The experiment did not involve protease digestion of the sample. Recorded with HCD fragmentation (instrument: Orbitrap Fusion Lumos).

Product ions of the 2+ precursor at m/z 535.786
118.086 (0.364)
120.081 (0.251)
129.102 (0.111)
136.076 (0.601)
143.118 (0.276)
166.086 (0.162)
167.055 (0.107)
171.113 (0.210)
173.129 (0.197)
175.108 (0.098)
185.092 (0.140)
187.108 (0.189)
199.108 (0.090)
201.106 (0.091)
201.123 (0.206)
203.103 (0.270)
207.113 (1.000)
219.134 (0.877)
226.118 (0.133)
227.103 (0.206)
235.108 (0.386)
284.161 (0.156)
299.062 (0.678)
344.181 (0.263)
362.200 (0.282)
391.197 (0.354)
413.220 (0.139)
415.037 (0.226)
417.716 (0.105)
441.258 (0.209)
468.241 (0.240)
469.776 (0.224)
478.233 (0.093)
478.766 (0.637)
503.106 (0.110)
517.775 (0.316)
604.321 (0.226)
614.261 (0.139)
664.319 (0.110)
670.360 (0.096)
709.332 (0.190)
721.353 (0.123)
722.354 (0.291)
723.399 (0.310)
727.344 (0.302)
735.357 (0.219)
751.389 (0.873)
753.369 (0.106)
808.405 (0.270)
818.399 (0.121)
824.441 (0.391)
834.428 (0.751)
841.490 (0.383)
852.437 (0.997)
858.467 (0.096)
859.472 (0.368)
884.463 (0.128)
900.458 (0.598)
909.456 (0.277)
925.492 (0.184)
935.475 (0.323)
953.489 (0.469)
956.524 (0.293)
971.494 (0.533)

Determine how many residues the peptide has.
9 residues.

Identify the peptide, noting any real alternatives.
VANRYFTTV - firm, 99%

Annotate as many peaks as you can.
852.437 b7, 219.134 y2, 751.389 b6, 834.428 b7-H2O, 136.076 imm(Y), 900.458 y7, 971.494 y8, 953.489 b8, 824.441 a7, 118.086 y1, 935.475 b8-H2O, 723.399 a6, 143.118 a2, 203.103 int. TT, 120.081 imm(F), 468.241 b8-H2O 2+, 604.321 b5, 171.113 b2, 441.258 b4, 201.123 y2-H2O, 925.492 a8, 185.092 int. TT-H2O, 417.716 b7-H2O 2+, 175.108 int. TT-CO

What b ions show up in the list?
b2, b4, b5, b6, b7 and b8.

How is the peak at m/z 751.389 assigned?
You are looking at b6 at m/z 751.389, which corresponds to the first 6 residues (VANRYF), charge 1+.

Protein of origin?
GTPase-activating protein and VPS9 domain-containing protein 1 (GAPVD1, Q14C86), residues 1244 to 1252.